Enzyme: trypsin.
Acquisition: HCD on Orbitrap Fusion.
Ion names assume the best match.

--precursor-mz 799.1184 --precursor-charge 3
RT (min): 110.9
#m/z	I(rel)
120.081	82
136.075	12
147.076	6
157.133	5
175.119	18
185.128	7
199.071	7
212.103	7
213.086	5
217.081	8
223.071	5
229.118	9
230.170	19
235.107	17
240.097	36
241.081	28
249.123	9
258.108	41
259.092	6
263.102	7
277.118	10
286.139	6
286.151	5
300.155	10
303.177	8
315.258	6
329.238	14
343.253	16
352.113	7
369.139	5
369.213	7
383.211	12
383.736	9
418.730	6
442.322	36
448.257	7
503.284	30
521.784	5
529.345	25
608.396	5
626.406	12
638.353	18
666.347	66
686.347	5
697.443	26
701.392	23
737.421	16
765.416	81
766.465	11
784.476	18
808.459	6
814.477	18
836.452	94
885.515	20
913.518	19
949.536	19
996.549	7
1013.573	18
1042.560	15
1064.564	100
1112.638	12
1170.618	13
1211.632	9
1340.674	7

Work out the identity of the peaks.
442.322 (b2+); 697.443 (b5+); 529.345 (y4+); 701.392 (y6+); 885.515 (y8+); 913.518 (b7+); 230.170 (cleaved tag); 814.477 (y7+); 1013.573 (y9+); 784.476 (b6+); 175.119 (y1+); 1042.560 (b8+); 329.238 (b1+); 1170.618 (b9+); 626.406 (b4+); 1112.638 (y10+); 766.465 (b6-H2O+); 303.177 (y2+); 996.549 (y9-NH3+); 369.213 (IPSA internal); 286.139 (LGD internal); 608.396 (b4-H2O+); 286.151 (y2-NH3+)

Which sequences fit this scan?
(tmt)-VIPSASEEQLVQALGDLLQR - very strong

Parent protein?
Probable 6-phosphogluconolactonase (Pgls, Q9VZ64), residues 10 to 29.

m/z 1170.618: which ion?
m/z 1170.618 is identified as b9+, representing the first 9 residues (VIPSASEEQ), charge 1+.

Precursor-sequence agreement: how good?
That is an error of +0.5 ppm, since the calculated m/z is 799.1180.